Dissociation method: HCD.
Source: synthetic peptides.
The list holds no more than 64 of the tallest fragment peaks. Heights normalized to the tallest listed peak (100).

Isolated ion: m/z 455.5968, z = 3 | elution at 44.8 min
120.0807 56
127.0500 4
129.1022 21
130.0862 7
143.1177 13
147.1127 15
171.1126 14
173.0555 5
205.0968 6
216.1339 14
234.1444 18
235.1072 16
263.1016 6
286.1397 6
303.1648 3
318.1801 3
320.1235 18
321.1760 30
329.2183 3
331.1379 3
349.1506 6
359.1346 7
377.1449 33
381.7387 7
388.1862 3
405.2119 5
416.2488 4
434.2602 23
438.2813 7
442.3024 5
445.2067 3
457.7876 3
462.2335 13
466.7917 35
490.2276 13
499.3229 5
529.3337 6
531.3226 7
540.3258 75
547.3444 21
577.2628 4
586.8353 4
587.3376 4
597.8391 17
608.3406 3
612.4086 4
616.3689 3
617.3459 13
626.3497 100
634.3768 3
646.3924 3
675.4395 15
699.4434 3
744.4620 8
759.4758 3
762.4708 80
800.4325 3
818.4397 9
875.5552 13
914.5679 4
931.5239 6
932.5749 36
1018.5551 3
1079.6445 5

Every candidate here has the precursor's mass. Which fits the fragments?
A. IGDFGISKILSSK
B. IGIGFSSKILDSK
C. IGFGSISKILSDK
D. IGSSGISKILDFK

Option A: IGDFGISKILSSK.

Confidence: 0.99
Labelled peaks: 120.08 -> imm(F) | 129.10 -> y1-H2O | 130.09 -> y1-NH3 | 143.12 -> a2 | 147.11 -> y1 | 171.11 -> b2 | 173.06 -> int. GD | 205.10 -> int. FG | 216.13 -> y2-H2O | 234.14 -> y2 | 235.11 -> int. DF-CO | 263.10 -> int. DF | 286.14 -> b3 | 303.16 -> y3-H2O | 318.18 -> int. FGI | 320.12 -> int. GDF | 321.18 -> y3 | 329.22 -> y6-H2O^2 | 377.14 -> int. GDFG | 381.74 -> y7^2 | 405.21 -> int. FGIS | 416.25 -> y4-H2O | 434.26 -> y4 | 438.28 -> y8^2 | 442.30 -> int. ISKI | 457.79 -> y9-H2O^2 | 462.23 -> a5 | 466.79 -> y9^2 | 490.23 -> b5 | 529.33 -> y5-H2O | 531.32 -> y10-H2O^2 | 540.33 -> y10^2 | 547.34 -> y5 | 597.84 -> y11^2 | 617.35 -> y12-H2O^2 | 626.35 -> y12^2 | 675.44 -> y6 | 744.46 -> y7-H2O | 762.47 -> y7 | 800.43 -> b8-H2O | 818.44 -> b8 | 875.56 -> y8 | 914.57 -> y9-H2O | 931.52 -> b9 | 932.57 -> y9 | 1079.64 -> y10